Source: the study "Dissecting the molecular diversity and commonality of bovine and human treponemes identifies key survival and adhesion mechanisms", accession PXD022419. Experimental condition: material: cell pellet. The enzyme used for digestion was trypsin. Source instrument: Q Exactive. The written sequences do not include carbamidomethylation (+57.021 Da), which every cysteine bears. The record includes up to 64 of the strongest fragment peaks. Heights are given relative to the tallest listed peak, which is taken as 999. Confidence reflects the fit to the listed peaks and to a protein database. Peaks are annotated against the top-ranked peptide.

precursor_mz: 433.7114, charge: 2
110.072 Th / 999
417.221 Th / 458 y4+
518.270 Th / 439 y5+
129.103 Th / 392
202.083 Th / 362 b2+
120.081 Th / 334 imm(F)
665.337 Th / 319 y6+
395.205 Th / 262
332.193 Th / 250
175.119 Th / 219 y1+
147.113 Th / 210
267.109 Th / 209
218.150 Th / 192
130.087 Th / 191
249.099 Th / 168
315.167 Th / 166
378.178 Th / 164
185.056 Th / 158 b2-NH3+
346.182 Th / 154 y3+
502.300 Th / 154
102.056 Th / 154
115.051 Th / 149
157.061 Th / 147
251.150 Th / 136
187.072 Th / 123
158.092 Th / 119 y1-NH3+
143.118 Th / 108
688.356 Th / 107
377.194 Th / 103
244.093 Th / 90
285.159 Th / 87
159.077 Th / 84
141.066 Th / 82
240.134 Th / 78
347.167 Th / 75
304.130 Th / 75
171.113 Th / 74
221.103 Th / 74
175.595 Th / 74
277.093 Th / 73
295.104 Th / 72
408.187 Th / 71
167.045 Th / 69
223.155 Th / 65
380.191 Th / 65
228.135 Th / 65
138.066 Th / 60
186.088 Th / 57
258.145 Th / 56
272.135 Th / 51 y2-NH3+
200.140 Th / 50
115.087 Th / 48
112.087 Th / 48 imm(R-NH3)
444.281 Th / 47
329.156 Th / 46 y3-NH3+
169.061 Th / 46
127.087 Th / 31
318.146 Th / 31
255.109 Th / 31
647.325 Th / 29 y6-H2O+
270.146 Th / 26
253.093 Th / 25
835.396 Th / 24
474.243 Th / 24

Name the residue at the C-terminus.
R, that is, arginine.

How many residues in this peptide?
Residues: 8.

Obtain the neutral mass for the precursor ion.
865.408 Da, calculated as (m/z − 1.00728) × 2.

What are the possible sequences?
SNFTAGNR
Confidence: confident, 99%

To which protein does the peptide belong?
Probable sugar-binding periplasmic protein (HMPREF9195_00152, A0AA87NSF0, Treponema medium), residues 119 to 126.

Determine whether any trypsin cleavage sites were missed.
The peptide contains none.

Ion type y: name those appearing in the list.
y1, y3, y4, y5 and y6.